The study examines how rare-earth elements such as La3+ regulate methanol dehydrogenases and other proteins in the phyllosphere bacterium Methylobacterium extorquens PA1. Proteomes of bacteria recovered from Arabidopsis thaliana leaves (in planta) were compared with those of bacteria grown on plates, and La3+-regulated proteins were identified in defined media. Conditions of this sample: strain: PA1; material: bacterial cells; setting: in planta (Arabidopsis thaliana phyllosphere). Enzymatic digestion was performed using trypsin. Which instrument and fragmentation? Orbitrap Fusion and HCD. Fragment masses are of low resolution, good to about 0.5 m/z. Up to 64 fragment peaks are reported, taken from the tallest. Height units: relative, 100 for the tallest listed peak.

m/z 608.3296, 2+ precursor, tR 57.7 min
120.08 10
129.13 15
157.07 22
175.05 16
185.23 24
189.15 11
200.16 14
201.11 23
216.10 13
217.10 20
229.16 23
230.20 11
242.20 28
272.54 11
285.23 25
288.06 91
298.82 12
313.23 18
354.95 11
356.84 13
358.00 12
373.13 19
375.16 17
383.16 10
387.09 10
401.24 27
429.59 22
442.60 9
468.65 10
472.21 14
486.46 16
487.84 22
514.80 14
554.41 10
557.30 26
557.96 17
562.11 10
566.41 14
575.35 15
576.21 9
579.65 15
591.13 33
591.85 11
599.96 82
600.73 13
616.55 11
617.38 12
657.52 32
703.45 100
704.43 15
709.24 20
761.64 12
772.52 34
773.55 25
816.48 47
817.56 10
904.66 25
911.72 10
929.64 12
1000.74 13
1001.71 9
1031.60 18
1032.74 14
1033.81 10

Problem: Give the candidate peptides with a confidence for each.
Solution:
1. LAGAMDGLQLAR [secure, 99%]

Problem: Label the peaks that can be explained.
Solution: y1 175.05, y6 657.52, y7 772.52, y9^2+ 487.84, y10 1031.60, b2 185.23, b3 242.20, b4 313.23, y2-17 229.16, a4 285.23, y10 M+1 1032.74

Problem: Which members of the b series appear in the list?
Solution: b2, b3 and b4.

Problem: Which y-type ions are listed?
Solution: y1, y6, y7, y9 and y10.

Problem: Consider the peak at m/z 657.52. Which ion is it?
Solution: The identity of the m/z 657.52 peak is y6: the last 6 residues (GLQLAR), charge 1+.

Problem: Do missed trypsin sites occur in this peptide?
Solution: Count: 0.